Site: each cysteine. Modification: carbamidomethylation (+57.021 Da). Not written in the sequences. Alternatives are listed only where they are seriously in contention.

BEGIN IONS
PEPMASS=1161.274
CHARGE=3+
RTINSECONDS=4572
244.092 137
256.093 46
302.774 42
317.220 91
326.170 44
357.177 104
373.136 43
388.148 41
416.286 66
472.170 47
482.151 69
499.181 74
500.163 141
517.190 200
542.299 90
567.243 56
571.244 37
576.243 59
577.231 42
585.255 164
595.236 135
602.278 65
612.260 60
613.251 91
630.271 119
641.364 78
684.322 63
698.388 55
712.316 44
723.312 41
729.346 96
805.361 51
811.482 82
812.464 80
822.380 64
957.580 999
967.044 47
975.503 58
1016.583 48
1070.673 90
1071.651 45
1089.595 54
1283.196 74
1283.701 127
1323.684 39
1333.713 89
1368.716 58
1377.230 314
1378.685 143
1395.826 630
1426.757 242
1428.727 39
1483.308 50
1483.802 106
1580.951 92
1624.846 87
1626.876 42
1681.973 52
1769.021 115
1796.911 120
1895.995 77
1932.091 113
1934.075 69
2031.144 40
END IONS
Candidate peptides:
#1 GSENEIVSTCNLFVYSTGKPEVIPPTFVVGIK (confident)
Mods: only the fixed ones; Calculated monoisotopic mass: 3480.7851 Da; Matched intensity: 72%; Cleavages seen: 17 of 31; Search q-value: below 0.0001; From protein: Stretchin-Mlck, isoform R (Strn-Mlck, A1ZA73); Taxon: Drosophila melanogaster; Order taken from the database: G1-N4, C10-L12, G18-K19, P20-V22, P24-V28, G30-K32
Peak assignments: {"y9": 957.580, "y13": 1395.826, "y25^2+": 1377.230, "y26^2+": 1426.757, "b5": 517.190, "b5-NH3": 500.163, "internal EN": 244.092, "y23^2+ 13C": 1283.701, "b6": 630.271, "y17": 1769.021, "y18": 1932.091, "y27^2+ 13C": 1483.802, "internal NEI": 357.177, "b7": 729.346, "y15": 1580.951, "y3": 317.220, "b6-NH3": 613.251, "internal PPTFV": 542.299, "y10": 1070.673, "y24^2+": 1333.713, "y12-NH3^2+": 641.364, "y23^2+": 1283.196, "b5-H2O": 499.181, "y4": 416.286, "a6": 602.278, "b6-H2O": 612.260, "y25-NH3^2+": 1368.716, "y20^2+": 1089.595, "y16": 1681.973, "y27^2+": 1483.308, "b3-H2O": 256.093, "b7-NH3": 712.316, "internal PEV": 326.170, "internal ENE": 373.136, "b4": 388.148, "y19": 2031.144}

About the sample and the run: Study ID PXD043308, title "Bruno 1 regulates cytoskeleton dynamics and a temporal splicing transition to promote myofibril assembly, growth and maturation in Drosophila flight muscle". The sample was prepared from Drosophila melanogaster. Recorded for this sample: material: flight muscle. Enzyme: trypsin. Spectra were recorded on Q Exactive HF using HCD fragmentation.